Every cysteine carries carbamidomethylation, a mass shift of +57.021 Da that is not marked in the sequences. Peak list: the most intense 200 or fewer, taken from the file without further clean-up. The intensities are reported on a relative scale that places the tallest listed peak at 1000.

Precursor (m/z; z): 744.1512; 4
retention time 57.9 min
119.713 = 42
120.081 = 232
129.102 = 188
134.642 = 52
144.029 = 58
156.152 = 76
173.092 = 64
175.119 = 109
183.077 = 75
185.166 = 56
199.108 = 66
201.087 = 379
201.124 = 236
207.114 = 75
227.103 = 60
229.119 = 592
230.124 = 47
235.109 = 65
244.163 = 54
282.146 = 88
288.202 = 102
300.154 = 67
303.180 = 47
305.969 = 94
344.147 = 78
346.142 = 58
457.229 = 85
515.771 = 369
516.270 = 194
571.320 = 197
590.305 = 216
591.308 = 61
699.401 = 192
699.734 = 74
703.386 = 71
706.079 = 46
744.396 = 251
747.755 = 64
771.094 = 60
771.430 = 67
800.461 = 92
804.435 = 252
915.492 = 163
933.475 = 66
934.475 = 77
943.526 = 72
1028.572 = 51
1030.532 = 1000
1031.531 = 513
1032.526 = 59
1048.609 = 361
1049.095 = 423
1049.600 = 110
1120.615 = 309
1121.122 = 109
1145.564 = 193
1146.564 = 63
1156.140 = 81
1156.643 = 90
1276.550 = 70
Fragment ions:
b2	201.087
y19²⁺	1048.609
y21²⁺	1120.615
imm(F)	120.081
y5	571.320
y8	915.492
y21²⁺ iso1	1121.122
y1	175.119
y2	288.202
y7	800.461
y22²⁺ iso1	1156.643
b3-H2O	282.146
y22²⁺	1156.140
b2-H2O	183.077
y17²⁺	943.526
y22³⁺ iso1	771.430
b3	300.154
a2	173.092
y22³⁺	771.094
y9	1028.572
What it could be:
1. EAVESFAGSPLSYRPVAIALDTKGPEIR 90%
Mods: none
Molecular formula: C133H213N35O42
Mass error: +5.0 ppm
Explained intensity: 30%
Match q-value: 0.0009
Measured neutral mass: 2972.576 Da
Residues whose order the peaks leave open: E1-A2, E4-F6, G8-S9, P10-L11, S12-A19, T22-K23, G24-E26

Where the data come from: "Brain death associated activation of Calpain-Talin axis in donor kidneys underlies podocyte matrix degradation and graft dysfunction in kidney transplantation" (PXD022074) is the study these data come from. The sample was obtained from Homo sapiens. The sample: run type: fraction series; material: kidney cortex biopsy, pooled; fraction: gel slice 10. The enzyme used for digestion was trypsin. Instrument for these spectra: Q Exactive HF.